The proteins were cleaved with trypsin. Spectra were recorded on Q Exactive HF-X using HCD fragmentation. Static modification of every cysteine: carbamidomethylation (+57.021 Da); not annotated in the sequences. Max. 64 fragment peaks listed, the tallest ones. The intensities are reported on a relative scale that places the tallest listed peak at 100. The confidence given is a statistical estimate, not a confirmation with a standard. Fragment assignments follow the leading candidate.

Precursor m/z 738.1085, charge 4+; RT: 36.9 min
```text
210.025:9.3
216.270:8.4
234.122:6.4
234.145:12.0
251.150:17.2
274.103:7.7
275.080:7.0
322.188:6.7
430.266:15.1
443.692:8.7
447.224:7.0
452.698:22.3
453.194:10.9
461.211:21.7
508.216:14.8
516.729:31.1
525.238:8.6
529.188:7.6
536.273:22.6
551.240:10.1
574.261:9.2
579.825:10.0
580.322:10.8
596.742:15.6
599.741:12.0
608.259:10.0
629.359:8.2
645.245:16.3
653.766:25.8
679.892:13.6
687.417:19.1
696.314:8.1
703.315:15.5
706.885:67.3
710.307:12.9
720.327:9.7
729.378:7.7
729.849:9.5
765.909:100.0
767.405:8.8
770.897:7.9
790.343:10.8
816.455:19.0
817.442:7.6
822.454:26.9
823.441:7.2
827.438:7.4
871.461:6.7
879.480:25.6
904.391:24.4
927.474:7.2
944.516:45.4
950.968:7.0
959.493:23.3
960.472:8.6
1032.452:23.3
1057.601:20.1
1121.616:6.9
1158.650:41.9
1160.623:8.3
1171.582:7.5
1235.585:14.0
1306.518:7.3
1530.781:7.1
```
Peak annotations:
| m/z | ion |
|---|---|
| 765.909 | y14^2 |
| 944.516 | y8 |
| 1158.650 | y10 |
| 516.729 | b9^2 |
| 822.454 | y15^2 |
| 653.766 | b11^2 |
| 879.480 | y16^2 |
| 904.391 | b8 |
| 959.493 | y17^2 |
| 1032.452 | b9 |
| 452.698 | b8^2 |
| 1057.601 | y9 |
| 687.417 | y6 |
| 816.455 | y7 |
| 251.150 | b2 |
| 645.245 | b11-17^2 |
| 596.742 | b10^2 |
| 703.315 | b6 |
| 430.266 | y4 |
| 508.216 | b9-17^2 |
| 679.892 | y12^2 |
| 710.307 | b12^2 |
| 234.145 | y2 |
| 580.322 | y10^2+i |
| 790.343 | b7 |
| 579.825 | y10^2 |
| 443.692 | b8-18^2 |
| 629.359 | y11^2 |
| 274.103 | internal GDT |
| 1306.518 | b11 |
| 275.080 | internal CN |
| 950.968 | y17-17^2 |
| 322.188 | b3 |
Top candidate: IHAHDESNQCNIGDTVTIQETRPVSK
Confidence: 99%
Modified residues: only the fixed ones | Calculated monoisotopic mass: 2948.4046 Da | Intensity explained: 65% | Backbone bonds with an ion: 18 of 25 | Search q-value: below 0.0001 | Measured neutral mass: 2948.405 Da